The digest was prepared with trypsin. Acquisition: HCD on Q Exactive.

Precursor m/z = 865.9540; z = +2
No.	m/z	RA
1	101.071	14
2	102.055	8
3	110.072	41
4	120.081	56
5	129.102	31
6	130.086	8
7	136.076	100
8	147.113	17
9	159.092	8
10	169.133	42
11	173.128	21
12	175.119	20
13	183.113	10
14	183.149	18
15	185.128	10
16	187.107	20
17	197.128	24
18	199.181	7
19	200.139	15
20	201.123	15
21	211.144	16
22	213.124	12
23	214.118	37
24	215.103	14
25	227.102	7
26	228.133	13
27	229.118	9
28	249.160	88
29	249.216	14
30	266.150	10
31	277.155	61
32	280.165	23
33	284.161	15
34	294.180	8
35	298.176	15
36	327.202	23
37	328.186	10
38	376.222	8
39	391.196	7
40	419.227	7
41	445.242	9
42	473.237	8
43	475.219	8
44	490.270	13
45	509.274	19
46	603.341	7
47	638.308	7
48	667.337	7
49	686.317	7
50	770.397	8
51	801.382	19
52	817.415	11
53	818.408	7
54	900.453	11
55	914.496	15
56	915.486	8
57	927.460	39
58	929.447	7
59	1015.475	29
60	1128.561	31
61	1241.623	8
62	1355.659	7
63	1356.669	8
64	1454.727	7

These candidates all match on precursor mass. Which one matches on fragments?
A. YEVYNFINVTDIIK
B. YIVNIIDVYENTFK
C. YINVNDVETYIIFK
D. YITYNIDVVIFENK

B, YIVNIIDVYENTFK. Match counts for b and y ions: 2 for A, 15 for B, 8 for C and 3 for D.

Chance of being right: 0.99
What each peak is: immonium Y at 136.076; a2 at 249.160; b2 at 277.155; immonium F at 120.081; internal VN at 214.118; y1-H2O at 129.102; y9 at 1128.561; y8 at 1015.475; internal IVN at 327.202; internal DV-CO at 187.107; y4 at 509.274; y6 at 801.382; y1 at 147.113; internal ID-CO at 201.123; internal NI-CO at 200.139; internal DV at 215.103; b4 at 490.270; internal NI at 228.133; y7 at 900.453; internal IDV at 328.186; internal ID at 229.118; b4-NH3 at 473.237; y1-NH3 at 130.086; b3 at 376.222; y11 13C at 1356.669; y2 at 294.180; immonium E at 102.055; y10 at 1241.623; b5 at 603.341; y12 at 1454.727; y11 at 1355.659; y5 at 638.308